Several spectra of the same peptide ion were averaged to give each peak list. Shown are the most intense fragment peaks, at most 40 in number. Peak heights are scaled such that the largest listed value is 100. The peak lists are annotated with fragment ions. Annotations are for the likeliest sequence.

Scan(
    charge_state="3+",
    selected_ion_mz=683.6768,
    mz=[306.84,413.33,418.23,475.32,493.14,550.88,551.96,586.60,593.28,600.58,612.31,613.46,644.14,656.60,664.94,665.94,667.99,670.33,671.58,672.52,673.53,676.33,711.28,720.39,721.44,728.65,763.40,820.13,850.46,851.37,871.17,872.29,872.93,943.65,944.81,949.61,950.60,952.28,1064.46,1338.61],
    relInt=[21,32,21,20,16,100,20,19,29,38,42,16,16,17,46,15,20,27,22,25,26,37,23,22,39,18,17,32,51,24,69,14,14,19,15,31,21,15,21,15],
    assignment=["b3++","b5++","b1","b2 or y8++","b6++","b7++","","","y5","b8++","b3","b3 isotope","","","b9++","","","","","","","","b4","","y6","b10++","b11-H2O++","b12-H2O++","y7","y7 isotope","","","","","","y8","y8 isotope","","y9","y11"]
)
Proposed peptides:
1. [iTRAQ8plex]-LGHVNC[Carbamidomethyl]DVEQSIMSR (99%)
Mods: an iTRAQ 8-plex tag on the N-terminus and carbamidomethylation on C6; Molecular formula: C77[13C]7H141N26[15N]O28S2; Cleavages seen: 9 of 14; Protein match: Protein disulfide-isomerase 2-3 (PDIL2-3, O48773); Protein positions: 215-229; Protein's organism: Arabidopsis thaliana

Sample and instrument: Sample species: Arabidopsis thaliana. Frag. method: CID. Fragments were measured at unit resolution, so match them within 0.5 m/z.